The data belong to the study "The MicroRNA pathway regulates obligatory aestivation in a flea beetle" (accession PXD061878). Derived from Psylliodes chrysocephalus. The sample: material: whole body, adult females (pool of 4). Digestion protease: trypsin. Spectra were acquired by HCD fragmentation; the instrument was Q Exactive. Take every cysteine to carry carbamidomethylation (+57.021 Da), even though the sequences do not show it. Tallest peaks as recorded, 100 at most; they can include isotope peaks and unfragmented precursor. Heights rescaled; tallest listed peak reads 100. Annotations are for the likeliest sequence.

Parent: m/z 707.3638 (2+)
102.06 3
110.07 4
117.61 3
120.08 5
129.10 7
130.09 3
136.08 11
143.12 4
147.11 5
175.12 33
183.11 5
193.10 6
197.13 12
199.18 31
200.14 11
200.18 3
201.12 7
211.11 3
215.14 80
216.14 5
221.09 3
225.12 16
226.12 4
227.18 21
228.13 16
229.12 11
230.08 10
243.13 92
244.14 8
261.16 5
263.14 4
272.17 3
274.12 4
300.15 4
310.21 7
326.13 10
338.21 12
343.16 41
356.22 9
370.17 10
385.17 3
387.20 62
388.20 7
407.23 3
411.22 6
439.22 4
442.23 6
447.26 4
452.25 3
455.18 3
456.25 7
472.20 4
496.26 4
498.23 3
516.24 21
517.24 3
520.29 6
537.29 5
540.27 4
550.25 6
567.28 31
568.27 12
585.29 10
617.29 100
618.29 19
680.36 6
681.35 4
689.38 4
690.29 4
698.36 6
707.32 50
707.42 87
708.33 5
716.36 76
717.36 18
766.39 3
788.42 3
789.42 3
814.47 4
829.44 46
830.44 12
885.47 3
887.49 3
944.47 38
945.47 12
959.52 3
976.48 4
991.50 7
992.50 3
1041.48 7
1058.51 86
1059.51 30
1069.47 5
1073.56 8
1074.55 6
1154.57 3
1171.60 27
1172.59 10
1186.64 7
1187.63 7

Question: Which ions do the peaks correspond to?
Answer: a1 102.06; y1 175.12; internal VT-H2O 183.11; internal LI-CO 199.18; internal IN-CO 200.14; internal LI-CO isotope 200.18; internal VT 201.12; a2 215.14; a2 isotope 216.14; b2-H2O 225.12; internal LI 227.18; internal IN 228.13; internal DL 229.12; internal ND 230.08; b2 243.13; b2 isotope 244.14; b3-H2O 338.21; internal IND 343.16; b3 356.22; y3-NH3 370.17; y3 387.20; y3 isotope 388.20; internal NDLV 442.23; b4-H2O 452.25; internal LIND 456.25; y4-H2O 498.23; y4 516.24; y4 isotope 517.24; b5-H2O 567.28; b5-NH3 568.27; b5 585.29; y5 617.29; y5 isotope 618.29; b6-H2O 680.36; b6-NH3 681.35; y6 716.36; y6 isotope 717.36; y7 829.44; y7 isotope 830.44; y8 944.47; y8 isotope 945.47; y9-NH3 1041.48; y9 1058.51; y9 isotope 1059.51; y10-NH3 1154.57; y10 1171.60; y10 isotope 1172.59

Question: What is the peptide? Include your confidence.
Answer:
1) ELINDLVTEPDR - high, 99%

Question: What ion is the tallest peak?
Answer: What appears at m/z 617.29 is y5, namely the last 5 residues (TEPDR), charge 1+.

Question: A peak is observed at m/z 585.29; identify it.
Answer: The ion b5 accounts for m/z 585.29: the first 5 residues (ELIND), charge 1+.

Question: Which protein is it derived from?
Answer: K Homology domain-containing protein (PSYICH_LOCUS2479, A0A9P0G957), residues 124 to 135.